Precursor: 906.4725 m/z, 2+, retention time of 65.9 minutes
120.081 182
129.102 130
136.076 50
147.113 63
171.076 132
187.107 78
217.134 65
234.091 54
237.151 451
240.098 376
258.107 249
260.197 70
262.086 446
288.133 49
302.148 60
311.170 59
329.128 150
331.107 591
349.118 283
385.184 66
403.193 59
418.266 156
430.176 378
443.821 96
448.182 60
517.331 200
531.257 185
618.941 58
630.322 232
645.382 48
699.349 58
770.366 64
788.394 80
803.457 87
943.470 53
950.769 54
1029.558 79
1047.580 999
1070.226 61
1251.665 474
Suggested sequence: TC(+57.02)SVIGFPFGTQVSAIK
Confidence: firm, 99%
PTMs: carbamidomethylation on C2 | Error: +0.9 ppm | Explained intensity: 69% | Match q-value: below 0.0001 | Protein match: Deoxyribose-phosphate aldolase (deoC, A0A0B7GYM3) | Stretches of unproven order: T1-C2, G6-F7, P8-F9, G10-T11, S14-A15
Interpreted peaks: 147.113 -> y1; 260.197 -> y2; 418.266 -> y4; 517.331 -> y5; 645.382 -> y6; 803.457 -> y8; 1047.580 -> y10; 1251.665 -> y12; 262.086 -> b2; 349.118 -> b3; 448.182 -> b4; 129.102 -> y1-18; 1029.558 -> y10-18; 331.107 -> b3-18; 430.176 -> b4-18; 234.091 -> a2; 187.107 -> int(SV); 302.148 -> int(GFP); 403.193 -> int(PFGT); 531.257 -> int(PFGTQ); 630.322 -> int(PFGTQV); 120.081 -> imm(F)

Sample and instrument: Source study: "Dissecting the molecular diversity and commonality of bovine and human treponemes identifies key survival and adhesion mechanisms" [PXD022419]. Sample conditions: material: cell pellet. Protein digestion was performed with trypsin. Note that the instrument was Q Exactive.